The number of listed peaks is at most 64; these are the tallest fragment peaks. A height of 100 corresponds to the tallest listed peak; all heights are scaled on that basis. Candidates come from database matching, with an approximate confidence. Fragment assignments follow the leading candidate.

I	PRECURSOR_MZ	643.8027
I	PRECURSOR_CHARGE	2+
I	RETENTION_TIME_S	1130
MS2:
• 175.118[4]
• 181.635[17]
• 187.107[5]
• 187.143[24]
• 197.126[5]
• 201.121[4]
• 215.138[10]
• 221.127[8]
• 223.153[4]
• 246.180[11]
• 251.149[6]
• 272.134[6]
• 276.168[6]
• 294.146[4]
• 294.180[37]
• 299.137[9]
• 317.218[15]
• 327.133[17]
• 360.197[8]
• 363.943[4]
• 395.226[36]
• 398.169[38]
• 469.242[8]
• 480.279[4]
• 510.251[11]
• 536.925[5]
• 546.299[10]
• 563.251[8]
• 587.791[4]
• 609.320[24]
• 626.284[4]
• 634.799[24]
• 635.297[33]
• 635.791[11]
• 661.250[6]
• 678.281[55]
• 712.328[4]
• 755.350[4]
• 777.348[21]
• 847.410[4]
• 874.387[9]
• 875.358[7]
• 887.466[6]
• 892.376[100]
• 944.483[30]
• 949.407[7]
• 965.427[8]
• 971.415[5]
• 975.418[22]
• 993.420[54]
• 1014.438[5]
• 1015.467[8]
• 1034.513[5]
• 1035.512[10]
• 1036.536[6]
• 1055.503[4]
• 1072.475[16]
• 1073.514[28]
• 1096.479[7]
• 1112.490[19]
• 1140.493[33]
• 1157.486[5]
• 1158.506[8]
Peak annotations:
294.18: y2 +FK
395.23: y3 +T
510.25: y4 +D
609.32: y5 +V
1015.47: y8 +YQD
272.13: b2 +RD
563.25: b4 +YQ
678.28: b5 +D
777.35: b6 +V
892.38: b7 +D
993.42: b8 +T
1140.49: b9 +F
276.17: y2-18
1112.49: y9-18
661.25: b5-17
975.42: b8-18
965.43: a8
634.80: prec-18^2
635.30: prec-18^2 13C
Possible identities:
* RDYQDVDTFK (prob. 99%)
Molecular formula: C56H83N15O20
Precursor mass error: -2.4 ppm
Explained intensity: 56%
Cleavages seen: 7 of 9
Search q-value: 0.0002
Source protein: Target of rapamycin complex 1 subunit KOG1 (KOG1, P38873)
Residues: 1284-1293
Specificity: one end was not made by the enzyme

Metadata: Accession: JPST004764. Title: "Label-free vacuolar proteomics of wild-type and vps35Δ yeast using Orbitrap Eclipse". Sample from Saccharomyces cerevisiae. Recorded for this sample: strain: BY4741; material: isolated vacuoles; genotype: vps35 deletion; time: stationary phase. Protease for the digest: trypsin. How were the spectra acquired? On Orbitrap Eclipse, using HCD.